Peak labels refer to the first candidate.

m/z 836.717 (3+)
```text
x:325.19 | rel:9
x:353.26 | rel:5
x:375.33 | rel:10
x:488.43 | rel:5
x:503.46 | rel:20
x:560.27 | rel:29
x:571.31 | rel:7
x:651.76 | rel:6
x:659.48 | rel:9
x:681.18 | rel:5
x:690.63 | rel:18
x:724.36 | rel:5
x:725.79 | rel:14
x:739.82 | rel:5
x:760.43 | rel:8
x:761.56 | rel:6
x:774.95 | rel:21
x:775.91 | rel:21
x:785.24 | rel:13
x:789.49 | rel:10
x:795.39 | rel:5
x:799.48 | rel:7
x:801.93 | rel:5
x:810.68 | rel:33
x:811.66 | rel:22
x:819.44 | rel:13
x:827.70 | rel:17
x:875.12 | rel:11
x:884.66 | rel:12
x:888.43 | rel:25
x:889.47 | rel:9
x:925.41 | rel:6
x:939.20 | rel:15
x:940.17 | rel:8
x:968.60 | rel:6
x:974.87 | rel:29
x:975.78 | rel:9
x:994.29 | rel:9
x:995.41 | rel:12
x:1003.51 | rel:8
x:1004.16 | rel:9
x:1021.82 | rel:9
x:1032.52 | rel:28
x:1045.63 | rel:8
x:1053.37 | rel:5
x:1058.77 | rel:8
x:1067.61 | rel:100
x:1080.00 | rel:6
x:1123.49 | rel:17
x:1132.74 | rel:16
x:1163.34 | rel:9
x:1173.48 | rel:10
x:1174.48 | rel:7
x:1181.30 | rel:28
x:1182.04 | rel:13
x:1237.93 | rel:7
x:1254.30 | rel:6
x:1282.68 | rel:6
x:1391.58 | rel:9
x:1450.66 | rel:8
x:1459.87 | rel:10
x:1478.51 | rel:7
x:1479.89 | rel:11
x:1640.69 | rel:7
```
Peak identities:
m/z 375.33: y3
m/z 503.46: y5
m/z 560.27: y6
m/z 681.18: b13-H2O^2+
m/z 690.63: b13^2+
m/z 739.82: b14^2+
m/z 760.43: y8
m/z 801.93: b16-H2O^2+
m/z 810.68: b16^2+
m/z 875.12: b18^2+
m/z 888.43: y10
m/z 889.47: y10 iso1
m/z 939.20: b19^2+
m/z 974.87: b20^2+
m/z 1003.51: b21^2+
m/z 1067.61: b23^2+
m/z 1478.51: b14
Best candidate: WSGTGNTQEM[Oxidation]AEAVAAGAEAGGAEVK (55%)

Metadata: Organisms in this study: Acetobacterium wieringae and Anaerotignum neopropionicum DSM 3847. Conditions of this sample: strain: Acetobacterium wieringae strain JM + Anaerotignum neopropionicum DSM 3847; material: cell pellet; treatment: carbon monoxide with 20 mM acetate; medium: basal medium with 1 mM formate, 0.1 g/L yeast extract, 20 mM acetate, CO/N2/CO2 (50:30:20) headspace; time: day 15; extract: SDS lysate, in-gel trypsin digest; fraction: gel slice 4. Proteins were digested with trypsin. Acquisition details: instrument LTQ Orbitrap, fragmentation CID. Low-resolution MS/MS; allow 0.5 m/z on fragment masses.